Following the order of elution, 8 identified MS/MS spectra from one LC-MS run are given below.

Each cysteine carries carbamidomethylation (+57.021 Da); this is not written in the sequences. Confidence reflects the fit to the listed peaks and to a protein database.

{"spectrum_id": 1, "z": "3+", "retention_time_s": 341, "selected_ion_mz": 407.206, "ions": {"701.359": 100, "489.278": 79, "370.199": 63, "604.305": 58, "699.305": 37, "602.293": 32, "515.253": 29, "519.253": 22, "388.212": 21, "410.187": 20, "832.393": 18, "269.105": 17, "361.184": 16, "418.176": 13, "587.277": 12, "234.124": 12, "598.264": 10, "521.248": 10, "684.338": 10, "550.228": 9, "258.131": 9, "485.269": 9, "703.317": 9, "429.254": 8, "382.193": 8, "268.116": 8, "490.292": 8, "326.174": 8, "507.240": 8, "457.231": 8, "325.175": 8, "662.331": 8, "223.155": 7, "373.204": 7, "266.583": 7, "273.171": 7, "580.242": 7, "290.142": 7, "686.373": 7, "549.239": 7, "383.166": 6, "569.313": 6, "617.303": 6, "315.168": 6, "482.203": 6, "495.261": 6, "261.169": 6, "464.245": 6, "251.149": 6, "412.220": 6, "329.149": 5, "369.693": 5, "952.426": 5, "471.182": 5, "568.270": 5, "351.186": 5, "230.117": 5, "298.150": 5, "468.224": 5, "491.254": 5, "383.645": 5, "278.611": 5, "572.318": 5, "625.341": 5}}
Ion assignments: 290.142 = y2 +DR, 361.184 = y3 +A, 489.278 = y4 +K, 604.305 = y5 +D, 701.359 = y6 +P, 351.186 = y6^2, 832.393 = y7 +M, 251.149 = b2 +HL, 388.212 = b3 +H, 519.253 = b4 +M, 587.277 = y5-17, 684.338 = y6-17, 952.426 = y8-17, 370.199 = b3-18, 223.155 = a2, 491.254 = a4, 269.105 = internal HM, 315.168 = internal DKA, 382.193 = internal LHM, 412.220 = internal PDKA
Best hit: HLHMPDKADR
Probability: 99%
Theoretical neutral mass: 1218.5928 Da; Residues whose order the peaks leave open: H1-L2, D9-R10

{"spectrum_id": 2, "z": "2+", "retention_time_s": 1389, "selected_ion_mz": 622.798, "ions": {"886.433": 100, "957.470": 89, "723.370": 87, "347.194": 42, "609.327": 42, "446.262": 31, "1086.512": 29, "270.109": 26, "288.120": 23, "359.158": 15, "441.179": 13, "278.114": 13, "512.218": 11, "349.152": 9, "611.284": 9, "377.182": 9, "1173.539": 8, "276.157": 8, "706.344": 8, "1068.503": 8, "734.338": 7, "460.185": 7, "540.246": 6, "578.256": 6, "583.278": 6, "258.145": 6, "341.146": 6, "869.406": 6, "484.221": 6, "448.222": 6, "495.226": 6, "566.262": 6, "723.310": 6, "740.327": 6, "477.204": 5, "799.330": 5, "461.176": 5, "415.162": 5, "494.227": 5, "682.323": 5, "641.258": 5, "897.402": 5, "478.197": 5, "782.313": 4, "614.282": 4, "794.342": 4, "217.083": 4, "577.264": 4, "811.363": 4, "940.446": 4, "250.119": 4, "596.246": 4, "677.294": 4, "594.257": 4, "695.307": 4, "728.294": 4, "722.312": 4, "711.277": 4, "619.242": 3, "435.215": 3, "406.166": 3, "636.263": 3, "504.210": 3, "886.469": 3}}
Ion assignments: 276.157 = y2 +EK, 347.194 = y3 +A, 446.262 = y4 +V, 609.327 = y5 +Y, 723.370 = y6 +N, 886.433 = y7 +Y, 957.470 = y8 +A, 1086.512 = y9 +E, 1173.539 = y10 +S, 288.120 = b3 +ASE, 359.158 = b4 +A, 636.263 = b6 +YN, 799.330 = b7 +Y, 258.145 = y2-18, 706.344 = y6-17, 869.406 = y7-17, 940.446 = y8-17, 1068.503 = y9-18, 270.109 = b3-18, 341.146 = b4-18, 504.210 = b5-18, 619.242 = b6-17, 614.282 = parent-17^2, 217.083 = internal SE, 250.119 = internal YN-28, 278.114 = internal YN, 349.152 = internal AYN, 377.182 = internal NYV, 441.179 = internal YNY, 448.222 = internal NYVA, 478.197 = internal EAYN, 512.218 = internal AYNY, 540.246 = internal YNYV
Best hit: ASEAYNYVAEK
Probability: 99%
Theoretical neutral mass: 1243.5721 Da; Residues whose order the peaks leave open: E10-K11

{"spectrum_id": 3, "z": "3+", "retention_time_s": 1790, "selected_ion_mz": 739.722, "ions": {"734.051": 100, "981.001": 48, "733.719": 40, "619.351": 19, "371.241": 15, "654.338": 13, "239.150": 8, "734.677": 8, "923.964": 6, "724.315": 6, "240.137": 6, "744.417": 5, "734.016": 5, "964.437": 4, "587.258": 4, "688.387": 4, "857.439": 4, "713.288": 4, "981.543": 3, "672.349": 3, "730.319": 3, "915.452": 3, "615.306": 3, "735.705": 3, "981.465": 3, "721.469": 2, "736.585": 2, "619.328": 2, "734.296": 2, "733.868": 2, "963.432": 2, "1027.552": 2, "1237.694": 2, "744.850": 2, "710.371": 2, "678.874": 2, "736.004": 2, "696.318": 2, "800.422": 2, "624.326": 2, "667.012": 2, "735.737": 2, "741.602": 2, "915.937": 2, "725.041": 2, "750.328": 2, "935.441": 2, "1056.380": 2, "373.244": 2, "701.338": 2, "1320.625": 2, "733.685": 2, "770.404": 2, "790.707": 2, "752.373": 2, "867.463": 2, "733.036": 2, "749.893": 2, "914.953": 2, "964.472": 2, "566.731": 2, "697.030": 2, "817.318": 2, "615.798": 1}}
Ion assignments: 371.241 = y3 +PVR, 615.306 = y5 +ED, 800.422 = y7 +GK, 857.439 = y8 +G, 1027.552 = y10 +GI, 1237.694 = y12 +PL, 619.351 = y12^2, 744.417 = y14^2 +IH, 981.001 = y18^2, 654.338 = y18^3, 697.030 = y19^3 +K, 730.319 = b6, 624.326 = b11^2, 923.964 = b17^2, 678.874 = y13-18^2, 239.150 = b2-18, 240.137 = b2-17, 713.288 = b6-17, 963.432 = b8-17, 615.798 = b11-17^2, 672.349 = b12-17^2, 914.953 = b17-18^2, 915.452 = b17-17^2, 733.719 = parent-18^3, 734.051 = parent-17^3
Best hit: QKPSCEIHPLGIGGKEDPVR
Probability: 90%
Theoretical neutral mass: 2216.1372 Da; Residues whose order the peaks leave open: P3-E6, I7-H8, P9-L10, G14-K15, E16-D17, P18-R20

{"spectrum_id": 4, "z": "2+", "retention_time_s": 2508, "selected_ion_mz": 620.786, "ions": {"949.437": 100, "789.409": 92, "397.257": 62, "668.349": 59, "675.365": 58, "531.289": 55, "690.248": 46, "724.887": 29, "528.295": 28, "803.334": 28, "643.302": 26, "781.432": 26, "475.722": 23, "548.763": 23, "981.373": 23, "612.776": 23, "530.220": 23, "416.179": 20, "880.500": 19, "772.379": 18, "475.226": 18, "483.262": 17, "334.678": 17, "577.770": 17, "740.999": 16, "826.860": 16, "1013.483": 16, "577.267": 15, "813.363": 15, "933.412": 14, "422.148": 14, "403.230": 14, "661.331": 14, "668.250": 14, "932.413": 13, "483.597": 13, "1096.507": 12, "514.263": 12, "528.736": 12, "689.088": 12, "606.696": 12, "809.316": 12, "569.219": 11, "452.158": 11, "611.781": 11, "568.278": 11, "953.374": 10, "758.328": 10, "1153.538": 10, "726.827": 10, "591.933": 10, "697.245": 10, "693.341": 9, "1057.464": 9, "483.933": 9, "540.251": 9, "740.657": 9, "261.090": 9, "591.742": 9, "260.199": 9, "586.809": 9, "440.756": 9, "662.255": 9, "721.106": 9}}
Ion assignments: 260.199 = y2 +IK, 397.257 = y3 +H, 528.295 = y4 +M, 675.365 = y5 +F, 789.409 = y6 +N, 949.437 = y7 +C, 475.226 = y7^2, 1096.507 = y8 +F, 548.763 = y8^2, 1153.538 = y9 +G, 577.267 = y9^2, 452.158 = b4, 981.373 = b8, 772.379 = y6-17, 932.413 = y7-17, 540.251 = y8-17^2, 953.374 = a8, 611.781 = parent-18^2, 416.179 = internal FMH, 422.148 = internal FCN, 530.220 = internal NFMH, 569.219 = internal FCNF, 577.770 = y9^2 iso1, 933.412 = y7-17 iso1
Best hit: SGFCNFMHIK
Probability: 99%
Theoretical neutral mass: 1239.5529 Da; Residues whose order the peaks leave open: I9-K10
Likely co-fragmented peptide: AMEQHCGGDRPYIHPNQLDVLHQEVR/5 at m/z 620.70, with 403.230 = y3, 531.289 = y4, 668.349 = y5, 781.432 = y6, 880.500 = y7

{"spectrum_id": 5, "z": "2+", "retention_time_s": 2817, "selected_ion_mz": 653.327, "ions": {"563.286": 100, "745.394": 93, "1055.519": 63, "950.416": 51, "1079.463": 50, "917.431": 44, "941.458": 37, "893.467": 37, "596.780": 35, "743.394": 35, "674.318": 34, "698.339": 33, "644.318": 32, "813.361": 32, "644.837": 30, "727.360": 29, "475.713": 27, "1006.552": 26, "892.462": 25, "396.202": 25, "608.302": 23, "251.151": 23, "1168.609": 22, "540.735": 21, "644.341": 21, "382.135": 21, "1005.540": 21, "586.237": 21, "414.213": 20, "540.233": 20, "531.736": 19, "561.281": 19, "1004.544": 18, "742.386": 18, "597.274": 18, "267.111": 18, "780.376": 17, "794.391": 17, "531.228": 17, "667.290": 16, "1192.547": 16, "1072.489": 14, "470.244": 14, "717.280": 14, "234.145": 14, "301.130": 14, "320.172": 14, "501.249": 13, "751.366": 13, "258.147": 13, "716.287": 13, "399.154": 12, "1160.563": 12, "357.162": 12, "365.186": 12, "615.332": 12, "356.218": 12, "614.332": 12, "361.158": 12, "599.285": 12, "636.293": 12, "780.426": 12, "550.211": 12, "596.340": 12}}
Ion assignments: 234.145 = y2 +SK, 365.186 = y3 +M, 698.339 = y5 +WF, 813.361 = y6 +D, 950.416 = y7 +H, 475.713 = y7^2, 1079.463 = y8 +E, 540.233 = y8^2, 1192.547 = y9 +I, 596.780 = y9^2, 356.218 = b3 +LIE, 608.302 = b5 +HD, 794.391 = b6 +W, 941.458 = b7 +F, 1072.489 = b8 +M, 531.228 = y8-18^2, 644.318 = parent-18^2, 382.135 = internal EHD, 586.237 = internal HDWF, 540.735 = y8^2 iso1
Best hit: LIEHDWFMSK
Probability: 90%
Theoretical neutral mass: 1304.6223 Da; Residues whose order the peaks leave open: S9-K10
Likely co-fragmented peptide: HYSLIQPFDGK/2 at m/z 652.84, with 301.130 = b2, 501.249 = b4, 563.286 = y5, 614.332 = b5, 742.386 = b6, 1004.544 = y9

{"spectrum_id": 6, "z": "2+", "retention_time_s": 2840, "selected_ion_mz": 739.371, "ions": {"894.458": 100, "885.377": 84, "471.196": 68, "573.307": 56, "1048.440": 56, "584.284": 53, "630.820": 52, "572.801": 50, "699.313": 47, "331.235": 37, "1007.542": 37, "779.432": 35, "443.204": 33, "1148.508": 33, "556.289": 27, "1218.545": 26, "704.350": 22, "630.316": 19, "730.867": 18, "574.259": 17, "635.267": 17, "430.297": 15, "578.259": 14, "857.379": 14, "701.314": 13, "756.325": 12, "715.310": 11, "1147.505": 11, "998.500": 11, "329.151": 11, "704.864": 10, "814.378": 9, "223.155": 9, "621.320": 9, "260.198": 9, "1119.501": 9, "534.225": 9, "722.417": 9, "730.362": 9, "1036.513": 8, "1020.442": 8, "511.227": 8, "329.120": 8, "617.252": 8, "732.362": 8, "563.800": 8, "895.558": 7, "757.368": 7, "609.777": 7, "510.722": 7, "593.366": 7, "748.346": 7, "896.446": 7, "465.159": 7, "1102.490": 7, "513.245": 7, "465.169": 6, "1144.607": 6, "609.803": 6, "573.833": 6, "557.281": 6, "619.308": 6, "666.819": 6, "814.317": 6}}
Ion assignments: 260.198 = y2 +IK, 331.235 = y3 +A, 430.297 = y4 +V, 593.366 = y5 +Y, 722.417 = y6 +E, 779.432 = y7 +G, 894.458 = y8 +D, 1007.542 = y9 +I, 1144.607 = y10 +H, 572.801 = y10^2, 630.316 = y11^2 +D, 471.196 = b4, 584.284 = b5 +I, 699.313 = b6 +D, 756.325 = b7 +G, 885.377 = b8 +E, 1048.440 = b9 +Y, 1147.505 = b10 +V, 574.259 = b10^2, 1218.545 = b11 +A, 609.777 = b11^2, 563.800 = y10-18^2, 621.320 = y11-18^2, 443.204 = a4, 556.289 = a5, 857.379 = a8, 1020.442 = a9, 730.362 = parent-18^2, 730.867 = parent-17^2, 513.245 = internal FDHI, 573.307 = y10^2 iso1
Best hit: AFDHIDGEYVAIK
Probability: 99%
Theoretical neutral mass: 1476.7249 Da; Residues whose order the peaks leave open: A1-F2, I12-K13

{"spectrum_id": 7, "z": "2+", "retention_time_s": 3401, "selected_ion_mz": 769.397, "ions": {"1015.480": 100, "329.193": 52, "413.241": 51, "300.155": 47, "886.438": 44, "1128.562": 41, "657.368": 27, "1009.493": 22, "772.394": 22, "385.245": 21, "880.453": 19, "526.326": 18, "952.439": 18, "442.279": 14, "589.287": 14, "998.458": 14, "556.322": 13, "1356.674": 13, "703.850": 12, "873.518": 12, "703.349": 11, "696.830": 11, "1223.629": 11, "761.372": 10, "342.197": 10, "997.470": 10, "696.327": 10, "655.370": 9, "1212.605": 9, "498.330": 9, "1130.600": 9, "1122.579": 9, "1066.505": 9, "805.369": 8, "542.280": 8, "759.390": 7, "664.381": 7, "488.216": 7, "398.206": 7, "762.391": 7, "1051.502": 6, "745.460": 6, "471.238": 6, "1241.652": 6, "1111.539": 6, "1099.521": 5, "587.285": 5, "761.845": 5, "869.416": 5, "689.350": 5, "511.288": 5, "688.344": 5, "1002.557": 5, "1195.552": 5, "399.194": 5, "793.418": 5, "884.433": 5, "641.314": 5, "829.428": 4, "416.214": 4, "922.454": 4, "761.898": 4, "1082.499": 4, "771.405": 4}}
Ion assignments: 664.381 = y5, 793.418 = y6 +E, 880.453 = y7 +S, 1009.493 = y8 +E, 1122.579 = y9 +L, 1223.629 = y10 +T, 416.214 = b4, 398.206 = b4-18, 511.288 = b5-18, 641.314 = b6-17
Best hit: SNITLESEINVYR
Probability: 90%
Theoretical neutral mass: 1536.7784 Da; Residues whose order the peaks leave open: S1-I3, I9-R13
Likely co-fragmented peptide: FPNEVFGNISDDGK/2 at m/z 769.86, with 488.216 = b4, 587.285 = b5, 805.369 = y8, 952.439 = y9, 1051.502 = y10

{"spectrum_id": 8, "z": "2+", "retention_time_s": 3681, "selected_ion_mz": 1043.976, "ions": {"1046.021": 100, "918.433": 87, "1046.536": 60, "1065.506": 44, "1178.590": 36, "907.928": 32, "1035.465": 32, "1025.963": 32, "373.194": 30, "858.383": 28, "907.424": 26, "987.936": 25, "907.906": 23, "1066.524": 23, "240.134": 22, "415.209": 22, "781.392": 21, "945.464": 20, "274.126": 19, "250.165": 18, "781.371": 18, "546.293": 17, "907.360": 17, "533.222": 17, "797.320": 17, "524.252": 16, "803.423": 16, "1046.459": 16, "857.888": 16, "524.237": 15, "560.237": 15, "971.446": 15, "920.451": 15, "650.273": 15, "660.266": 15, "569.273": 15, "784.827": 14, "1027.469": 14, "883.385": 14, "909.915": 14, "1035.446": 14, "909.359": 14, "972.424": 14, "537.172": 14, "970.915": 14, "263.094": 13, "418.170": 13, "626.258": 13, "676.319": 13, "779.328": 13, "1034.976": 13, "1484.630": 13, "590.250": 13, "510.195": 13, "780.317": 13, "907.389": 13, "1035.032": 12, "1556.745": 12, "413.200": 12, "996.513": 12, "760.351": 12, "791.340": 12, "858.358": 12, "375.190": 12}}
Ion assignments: 781.371 = y6, 918.433 = y7 +H, 1065.506 = y8 +F, 1178.590 = y9 +I, 857.888 = y14^2, 907.424 = y15^2 +V, 274.126 = b2 +LC, 373.194 = b3 +V, 533.222 = b4 +C, 590.250 = b5 +G, 909.359 = b8 +STM, 970.915 = b16^2, 524.252 = y8-18^2, 1034.976 = parent-18^2, 1035.465 = parent-17^2, 858.383 = y14^2 iso1, 907.928 = y15^2 iso1
Best hit: LCVCGSTMIFHDNYLEK
Probability: 99%
Theoretical neutral mass: 2085.9322 Da; Residues whose order the peaks leave open: L1-C2, S6-M8, D12-E16

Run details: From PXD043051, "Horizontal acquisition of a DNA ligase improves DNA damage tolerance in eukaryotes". Sample source (organism): Adineta vaga. The sample: material: whole animal soluble protein extract. Proteins were digested with trypsin. The experiment used timsTOF Pro as its mass spectrometer.